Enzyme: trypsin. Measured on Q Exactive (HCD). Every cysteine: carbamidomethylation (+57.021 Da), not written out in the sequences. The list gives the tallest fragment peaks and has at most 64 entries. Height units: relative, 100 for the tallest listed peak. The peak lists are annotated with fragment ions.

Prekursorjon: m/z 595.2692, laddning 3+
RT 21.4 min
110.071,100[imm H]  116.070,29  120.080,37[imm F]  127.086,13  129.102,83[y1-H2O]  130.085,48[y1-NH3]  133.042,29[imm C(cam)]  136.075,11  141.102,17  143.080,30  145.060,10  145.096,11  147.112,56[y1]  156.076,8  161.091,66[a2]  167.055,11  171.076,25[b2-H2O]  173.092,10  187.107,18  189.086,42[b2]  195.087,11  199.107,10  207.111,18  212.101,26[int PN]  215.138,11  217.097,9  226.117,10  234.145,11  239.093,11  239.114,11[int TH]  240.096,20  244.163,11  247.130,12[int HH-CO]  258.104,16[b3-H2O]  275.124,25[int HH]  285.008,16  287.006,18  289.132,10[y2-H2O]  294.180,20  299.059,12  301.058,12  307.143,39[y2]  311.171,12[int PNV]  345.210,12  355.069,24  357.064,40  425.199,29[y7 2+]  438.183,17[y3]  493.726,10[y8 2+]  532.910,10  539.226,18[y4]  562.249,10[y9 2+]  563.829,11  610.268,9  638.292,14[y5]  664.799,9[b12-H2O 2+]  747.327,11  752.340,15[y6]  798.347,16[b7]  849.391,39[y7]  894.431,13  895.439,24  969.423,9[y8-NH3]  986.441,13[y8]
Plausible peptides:
* TSSFTHHHPNVTMCK [99%]
Backbone bonds with an ion: 10 of 14